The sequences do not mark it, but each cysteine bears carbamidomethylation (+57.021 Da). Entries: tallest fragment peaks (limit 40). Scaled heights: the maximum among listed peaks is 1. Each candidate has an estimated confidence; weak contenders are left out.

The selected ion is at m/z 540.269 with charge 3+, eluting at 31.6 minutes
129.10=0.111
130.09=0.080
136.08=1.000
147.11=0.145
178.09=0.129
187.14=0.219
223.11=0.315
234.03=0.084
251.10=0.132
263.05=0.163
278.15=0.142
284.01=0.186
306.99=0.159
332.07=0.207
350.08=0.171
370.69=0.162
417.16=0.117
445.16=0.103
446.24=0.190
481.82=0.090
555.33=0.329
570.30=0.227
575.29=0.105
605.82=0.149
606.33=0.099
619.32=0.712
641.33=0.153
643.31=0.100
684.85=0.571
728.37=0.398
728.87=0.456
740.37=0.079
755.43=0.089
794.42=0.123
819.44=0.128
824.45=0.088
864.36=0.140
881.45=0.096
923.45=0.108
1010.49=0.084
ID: YSSAAPRPVDEPAMK (prob. 0.99)
Mods: none; Calculated monoisotopic mass: 1617.7821 Da; Backbone bonds with an ion: 9 of 14; Protein match: Mediator of RNA polymerase II transcription subunit 16 (MED16, Q9Y2X0); Observed mass: 1617.785 Da; Residues whose order the peaks leave open: P6-D10, P12-A13
Ions assigned: 129.10 (y1-H2O+); 130.09 (y1-NH3+); 136.08 (Imm-Y); 147.11 (y1+); 223.11 (a2+); 251.10 (b2+); 278.15 (y2+); 446.24 (y4+); 570.30 (y10++); 575.29 (y5+); 605.82 (y11++); 641.33 (y12++); 684.85 (y13++); 728.37 (y14++); 728.87 (y14++ isotope)

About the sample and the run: The sample was obtained from Homo sapiens. The fragments were produced by HCD.